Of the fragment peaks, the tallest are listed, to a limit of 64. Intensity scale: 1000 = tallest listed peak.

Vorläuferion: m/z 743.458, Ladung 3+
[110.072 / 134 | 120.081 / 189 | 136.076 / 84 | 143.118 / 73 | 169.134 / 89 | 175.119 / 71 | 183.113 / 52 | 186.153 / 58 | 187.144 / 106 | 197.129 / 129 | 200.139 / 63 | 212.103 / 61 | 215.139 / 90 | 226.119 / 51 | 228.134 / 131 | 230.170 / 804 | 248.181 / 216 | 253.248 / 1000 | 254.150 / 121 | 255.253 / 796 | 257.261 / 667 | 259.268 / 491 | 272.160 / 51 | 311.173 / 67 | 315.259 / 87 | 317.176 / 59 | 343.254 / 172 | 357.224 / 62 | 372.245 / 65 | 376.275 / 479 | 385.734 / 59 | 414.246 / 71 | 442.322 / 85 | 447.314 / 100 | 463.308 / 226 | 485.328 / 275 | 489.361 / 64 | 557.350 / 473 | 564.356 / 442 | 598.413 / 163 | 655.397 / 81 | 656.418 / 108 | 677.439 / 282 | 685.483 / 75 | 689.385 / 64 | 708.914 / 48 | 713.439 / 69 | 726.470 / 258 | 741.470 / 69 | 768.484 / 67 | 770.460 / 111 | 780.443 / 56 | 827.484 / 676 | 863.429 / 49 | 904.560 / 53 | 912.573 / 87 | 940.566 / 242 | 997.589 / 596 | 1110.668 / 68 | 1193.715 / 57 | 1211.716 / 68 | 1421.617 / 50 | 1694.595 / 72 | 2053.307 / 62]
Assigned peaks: y1 (376.28), y2 (463.31), y3 (564.36), y4 (677.44), y6 (904.56), b1 (343.25), b2 (442.32), b3 (557.35), b4 (656.42), b5 (713.44), b6 (770.46), b7 (827.48), b8 (940.57), b9 (997.59), b10 (1110.67), b11 (1211.72), b11-H2O (1193.72), a1 (315.26), a8 (912.57), internal-GGL (228.13), internal-GIT-H2O (254.15), internal-GIT (272.16), whole tag (230.17)
Candidates:
1. [+229.1629]-LVDVGGGLGITINLITSK[+229.1629] - 99%
Mods: a TMT 6/10/11-plex tag on the N-terminus and a TMT 6/10/11-plex tag on K18 | Backbone bonds with an ion: 16 of 17 | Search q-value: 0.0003 | From protein: caffeate O-methyltransferase (KIW84_030048, A0A9D4XRZ6) | Location: 200-217 | Protein's organism: Pisum sativum | Measured neutral mass: 2227.352 Da | Order not shown by the fragments: N13-L14

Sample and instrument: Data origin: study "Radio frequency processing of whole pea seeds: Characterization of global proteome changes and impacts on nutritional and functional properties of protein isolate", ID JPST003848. Sample from Lathyrus oleraceus subsp. oleraceus. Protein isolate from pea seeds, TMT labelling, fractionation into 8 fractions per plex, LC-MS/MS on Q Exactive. The sample: material: seed protein isolate. The protein sample was treated with trypsin for digestion. Data were collected on Q Exactive.